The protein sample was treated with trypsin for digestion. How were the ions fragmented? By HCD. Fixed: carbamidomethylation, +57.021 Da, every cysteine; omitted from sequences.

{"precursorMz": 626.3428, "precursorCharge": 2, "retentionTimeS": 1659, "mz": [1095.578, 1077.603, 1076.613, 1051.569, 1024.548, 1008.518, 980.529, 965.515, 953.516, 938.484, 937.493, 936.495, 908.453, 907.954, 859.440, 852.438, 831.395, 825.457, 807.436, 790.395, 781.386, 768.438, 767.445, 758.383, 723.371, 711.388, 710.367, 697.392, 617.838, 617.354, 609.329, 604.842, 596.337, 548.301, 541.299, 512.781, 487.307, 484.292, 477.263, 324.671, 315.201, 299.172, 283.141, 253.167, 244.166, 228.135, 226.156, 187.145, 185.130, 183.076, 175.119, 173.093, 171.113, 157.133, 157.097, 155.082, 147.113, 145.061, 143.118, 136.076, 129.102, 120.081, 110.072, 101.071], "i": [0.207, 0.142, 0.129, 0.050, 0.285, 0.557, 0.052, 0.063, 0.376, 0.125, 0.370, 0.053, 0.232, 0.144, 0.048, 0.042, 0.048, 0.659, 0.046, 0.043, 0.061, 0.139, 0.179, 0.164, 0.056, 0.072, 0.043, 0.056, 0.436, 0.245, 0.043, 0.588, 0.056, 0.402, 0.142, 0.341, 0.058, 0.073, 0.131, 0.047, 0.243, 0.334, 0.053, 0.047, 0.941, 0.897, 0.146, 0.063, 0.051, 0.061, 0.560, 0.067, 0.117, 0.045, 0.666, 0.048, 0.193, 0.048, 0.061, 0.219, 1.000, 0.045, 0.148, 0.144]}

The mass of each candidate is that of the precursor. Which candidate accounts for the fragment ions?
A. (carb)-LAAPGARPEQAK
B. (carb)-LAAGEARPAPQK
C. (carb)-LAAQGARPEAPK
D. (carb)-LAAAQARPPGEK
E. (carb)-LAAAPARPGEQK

Result: C, (carb)-LAAQGARPEAPK.

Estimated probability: 0.99
Peak identities: immonium Q 101.071, a1 129.102, y1 147.113, b1 157.097, y2-H2O 226.156, b2 228.135, y2 244.166, b3 299.172, y3 315.201, y9(2+) 477.263, y10(2+) 512.781, y5 541.299, y11(2+) 548.301, precursor-NH3(2+) 617.838, y6 697.392, b7 711.388, y7 768.438, y8-H2O 807.436, y8 825.457, y9-NH3 936.495, b9 937.493, y9 953.516, a10 980.529, b10 1008.518, y10 1024.548, y11 1095.578